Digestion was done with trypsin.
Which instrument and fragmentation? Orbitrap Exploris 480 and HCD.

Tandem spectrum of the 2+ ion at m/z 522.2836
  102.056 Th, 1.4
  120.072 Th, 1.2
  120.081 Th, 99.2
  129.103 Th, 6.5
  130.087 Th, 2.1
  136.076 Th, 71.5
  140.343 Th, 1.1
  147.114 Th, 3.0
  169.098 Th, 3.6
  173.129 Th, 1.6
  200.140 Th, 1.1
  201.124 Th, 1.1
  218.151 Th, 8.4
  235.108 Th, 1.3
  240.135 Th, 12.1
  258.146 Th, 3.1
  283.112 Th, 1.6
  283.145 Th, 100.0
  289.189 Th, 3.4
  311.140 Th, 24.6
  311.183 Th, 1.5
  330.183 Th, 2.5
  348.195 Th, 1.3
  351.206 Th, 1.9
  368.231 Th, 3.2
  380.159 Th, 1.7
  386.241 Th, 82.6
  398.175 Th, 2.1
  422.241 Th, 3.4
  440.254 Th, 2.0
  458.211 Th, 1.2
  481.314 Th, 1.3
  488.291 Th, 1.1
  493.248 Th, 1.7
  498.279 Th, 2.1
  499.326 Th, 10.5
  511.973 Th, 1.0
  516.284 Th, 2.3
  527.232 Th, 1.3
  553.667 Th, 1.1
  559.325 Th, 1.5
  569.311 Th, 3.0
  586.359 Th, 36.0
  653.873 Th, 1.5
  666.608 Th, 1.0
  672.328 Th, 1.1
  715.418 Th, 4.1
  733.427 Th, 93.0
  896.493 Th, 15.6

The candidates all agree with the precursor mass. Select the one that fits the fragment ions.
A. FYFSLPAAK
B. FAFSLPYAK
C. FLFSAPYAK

A.

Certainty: very strong, 99%
Peak identities: 147.114 y1 | 218.151 y2 | 289.189 y3 | 386.241 y4 | 499.326 y5 | 586.359 y6 | 733.427 y7 | 896.493 y8 | 311.140 b2 | 458.211 b3 | 129.103 y1-18 | 130.087 y1-17 | 200.140 y2-18 | 201.124 y2-17 | 368.231 y4-18 | 715.418 y7-18 | 527.232 b4-18 | 283.145 a2 | 169.098 internal-PA | 235.108 internal-FS | 240.135 internal-PAA | 330.183 internal-FSL-18 | 348.195 internal-FSL | 398.175 internal-YFS | 120.081 Imm-F | 136.076 Imm-Y